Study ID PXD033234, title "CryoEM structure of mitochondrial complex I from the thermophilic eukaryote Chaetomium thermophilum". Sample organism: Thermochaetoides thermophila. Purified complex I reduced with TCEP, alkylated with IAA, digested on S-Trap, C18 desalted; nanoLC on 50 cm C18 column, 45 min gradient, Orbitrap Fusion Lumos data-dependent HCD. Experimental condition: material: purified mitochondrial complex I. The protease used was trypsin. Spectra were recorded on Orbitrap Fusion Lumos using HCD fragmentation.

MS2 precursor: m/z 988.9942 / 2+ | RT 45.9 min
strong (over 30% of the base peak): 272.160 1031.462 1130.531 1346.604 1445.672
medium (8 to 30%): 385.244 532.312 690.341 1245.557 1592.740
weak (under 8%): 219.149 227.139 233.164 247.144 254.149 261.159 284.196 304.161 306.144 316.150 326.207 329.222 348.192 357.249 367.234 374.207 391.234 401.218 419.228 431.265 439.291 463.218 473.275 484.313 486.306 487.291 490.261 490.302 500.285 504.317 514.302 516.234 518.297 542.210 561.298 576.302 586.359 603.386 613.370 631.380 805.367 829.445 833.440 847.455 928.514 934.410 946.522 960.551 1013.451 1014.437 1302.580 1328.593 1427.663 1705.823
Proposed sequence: TGLLFVTDVPEDEASVER
Certainty: 0.99
Formula: C86H137N21O32
Theoretical neutral mass: 1975.9739 Da
Precursor error: -0.0 ppm
Explained intensity: 90%
Cleavages seen: 13 of 17
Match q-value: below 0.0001
Protein match: Gamma-butyrobetaine hydroxylase-like protein (CTHT_0019990, G0S378)
Neutral mass: 1975.974 Da
Order not shown by the fragments: T1-L3, S15-V16, E17-R18
Fragment assignments: int(FV-CO) at 219.149 | int(LF-CO) at 233.164 | int(FV) at 247.144 | b3-H2O at 254.149 | int(LF) at 261.159 | b3 at 272.160 | int(GLL) at 284.196 | y2 at 304.161 | int(VTD) at 316.150 | int(FVT) at 348.192 | a4 at 357.249 | b4-H2O at 367.234 | b4 at 385.244 | int(GLLF) at 431.265 | int(FVTD) at 463.218 | y4 at 490.261 | a5 at 504.317 | b5-H2O at 514.302 | y9++ at 516.234 | b5 at 532.312 | int(PEDEA) at 542.210 | y5 at 561.298 | a6 at 603.386 | b6-H2O at 613.370 | b6 at 631.380 | y6 at 690.341 | y7 at 805.367 | b8-H2O at 829.445 | b8 at 847.455 | b9-H2O at 928.514 | y8 at 934.410 | b9 at 946.522 | y9-H2O at 1013.451 | y9-NH3 at 1014.437 | y9 at 1031.462 | y10 at 1130.531 | y11 at 1245.557 | y12-H2O at 1328.593 | y12 at 1346.604 | y13-H2O at 1427.663 | y13 at 1445.672 | y14 at 1592.740 | y15 at 1705.823